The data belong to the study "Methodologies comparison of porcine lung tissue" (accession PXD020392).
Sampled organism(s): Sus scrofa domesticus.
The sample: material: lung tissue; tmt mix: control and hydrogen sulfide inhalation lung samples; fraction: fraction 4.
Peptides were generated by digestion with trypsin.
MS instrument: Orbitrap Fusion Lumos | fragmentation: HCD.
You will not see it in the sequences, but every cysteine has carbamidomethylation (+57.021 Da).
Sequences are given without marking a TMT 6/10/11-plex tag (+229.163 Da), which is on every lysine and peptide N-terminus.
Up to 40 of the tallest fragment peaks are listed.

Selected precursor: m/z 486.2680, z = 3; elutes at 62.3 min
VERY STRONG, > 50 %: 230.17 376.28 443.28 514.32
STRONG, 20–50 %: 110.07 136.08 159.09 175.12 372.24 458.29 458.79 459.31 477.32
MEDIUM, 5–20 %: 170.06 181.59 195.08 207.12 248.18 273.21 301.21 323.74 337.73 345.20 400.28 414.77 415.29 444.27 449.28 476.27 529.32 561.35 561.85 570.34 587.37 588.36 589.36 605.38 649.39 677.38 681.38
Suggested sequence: AAAAYEQM(ox)K, probability 99%
Molecular formula: C58[13C]8H107N13[15N]2O19S; Matched intensity: 54%; Backbone bonds with an ion: 6 of 8; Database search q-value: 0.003
Fragment ions:
136.08  imm. Y
230.17  intact tag
273.21  a1
301.21  b1
372.24  b2
376.28  y1
415.29  a3
443.28  b3
459.31  y2-CH4SO
514.32  b4
587.37  y3-CH4SO
649.39  a5
677.38  b5